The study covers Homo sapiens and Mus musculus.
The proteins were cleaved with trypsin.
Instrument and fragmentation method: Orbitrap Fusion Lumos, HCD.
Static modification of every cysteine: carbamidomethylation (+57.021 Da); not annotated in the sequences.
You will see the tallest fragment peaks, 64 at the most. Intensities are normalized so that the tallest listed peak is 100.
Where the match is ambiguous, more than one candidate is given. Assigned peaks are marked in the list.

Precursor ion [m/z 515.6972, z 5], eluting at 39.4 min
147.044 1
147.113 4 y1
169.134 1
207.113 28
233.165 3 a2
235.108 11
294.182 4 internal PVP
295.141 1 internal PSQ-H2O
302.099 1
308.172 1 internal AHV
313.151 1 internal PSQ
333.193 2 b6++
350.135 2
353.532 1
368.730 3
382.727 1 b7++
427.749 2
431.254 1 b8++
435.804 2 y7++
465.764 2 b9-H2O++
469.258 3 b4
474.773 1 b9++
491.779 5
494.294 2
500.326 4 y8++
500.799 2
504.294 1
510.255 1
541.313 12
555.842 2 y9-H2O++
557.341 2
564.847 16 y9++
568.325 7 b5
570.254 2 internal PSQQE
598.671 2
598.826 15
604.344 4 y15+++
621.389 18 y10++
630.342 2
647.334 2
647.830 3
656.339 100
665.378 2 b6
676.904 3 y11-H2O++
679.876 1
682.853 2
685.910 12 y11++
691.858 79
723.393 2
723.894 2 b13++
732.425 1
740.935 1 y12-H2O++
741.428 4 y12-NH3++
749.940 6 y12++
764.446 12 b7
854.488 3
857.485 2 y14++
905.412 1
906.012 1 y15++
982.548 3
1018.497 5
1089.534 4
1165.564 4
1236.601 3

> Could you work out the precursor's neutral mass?
Subtract 1.00728 from the m/z and multiply the result by 5: 2573.450 Da.

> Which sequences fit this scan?
FIAHVPVPSQQEIEEALVRRKK
Match probability: 99%
Could also be: none close

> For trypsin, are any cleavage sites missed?
The missed-cleavage count is 3, with no cut after R19, R20 and K21.